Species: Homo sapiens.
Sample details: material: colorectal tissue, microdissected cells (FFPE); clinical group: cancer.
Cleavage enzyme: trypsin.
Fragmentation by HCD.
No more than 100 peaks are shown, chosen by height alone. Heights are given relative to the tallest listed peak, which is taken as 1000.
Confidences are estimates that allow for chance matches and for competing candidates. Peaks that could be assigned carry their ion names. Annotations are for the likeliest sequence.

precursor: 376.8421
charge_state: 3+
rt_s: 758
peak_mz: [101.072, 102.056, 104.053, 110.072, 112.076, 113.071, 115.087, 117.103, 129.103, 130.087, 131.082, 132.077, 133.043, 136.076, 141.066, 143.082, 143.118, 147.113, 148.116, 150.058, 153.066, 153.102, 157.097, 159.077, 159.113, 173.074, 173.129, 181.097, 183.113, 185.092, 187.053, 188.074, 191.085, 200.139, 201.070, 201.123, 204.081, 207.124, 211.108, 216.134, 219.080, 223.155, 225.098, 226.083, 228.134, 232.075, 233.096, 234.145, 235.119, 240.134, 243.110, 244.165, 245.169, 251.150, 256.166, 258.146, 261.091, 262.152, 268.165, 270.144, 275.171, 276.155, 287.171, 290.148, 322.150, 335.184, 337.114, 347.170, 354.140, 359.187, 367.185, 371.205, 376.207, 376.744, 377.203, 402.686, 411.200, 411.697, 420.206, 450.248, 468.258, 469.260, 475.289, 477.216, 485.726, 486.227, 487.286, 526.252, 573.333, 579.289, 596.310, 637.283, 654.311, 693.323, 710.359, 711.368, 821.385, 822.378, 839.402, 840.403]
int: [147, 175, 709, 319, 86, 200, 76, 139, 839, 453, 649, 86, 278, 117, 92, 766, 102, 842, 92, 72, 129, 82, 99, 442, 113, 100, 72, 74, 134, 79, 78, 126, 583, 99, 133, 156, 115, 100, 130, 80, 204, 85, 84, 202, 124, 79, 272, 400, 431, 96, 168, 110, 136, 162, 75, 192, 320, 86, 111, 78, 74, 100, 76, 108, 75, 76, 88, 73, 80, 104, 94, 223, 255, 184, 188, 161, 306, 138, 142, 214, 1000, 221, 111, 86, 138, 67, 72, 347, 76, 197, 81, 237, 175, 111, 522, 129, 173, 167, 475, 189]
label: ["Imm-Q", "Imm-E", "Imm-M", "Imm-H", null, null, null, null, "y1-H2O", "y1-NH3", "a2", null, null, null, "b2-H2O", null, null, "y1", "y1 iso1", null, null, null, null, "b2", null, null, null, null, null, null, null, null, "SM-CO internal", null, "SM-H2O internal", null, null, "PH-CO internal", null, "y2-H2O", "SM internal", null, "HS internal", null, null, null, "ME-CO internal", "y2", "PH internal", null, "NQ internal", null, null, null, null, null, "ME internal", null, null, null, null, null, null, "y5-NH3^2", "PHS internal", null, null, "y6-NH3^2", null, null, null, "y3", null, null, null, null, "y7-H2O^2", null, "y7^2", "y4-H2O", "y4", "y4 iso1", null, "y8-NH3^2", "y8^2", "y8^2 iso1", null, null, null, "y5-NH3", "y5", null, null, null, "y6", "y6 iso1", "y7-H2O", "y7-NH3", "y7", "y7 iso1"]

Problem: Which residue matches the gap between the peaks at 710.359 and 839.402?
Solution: Subtraction gives 129.043, which matches the residue mass of glutamate (E) (129.043).

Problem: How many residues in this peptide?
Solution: 10 amino acid residues.

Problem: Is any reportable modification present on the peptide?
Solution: No modifications to list.

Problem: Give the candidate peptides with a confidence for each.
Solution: ASMENQPHSK
Match probability: 0.99

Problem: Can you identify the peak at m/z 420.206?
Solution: The peak at m/z 420.206 is the ion y7^2, which here means the last 7 residues (ENQPHSK), charge 2+.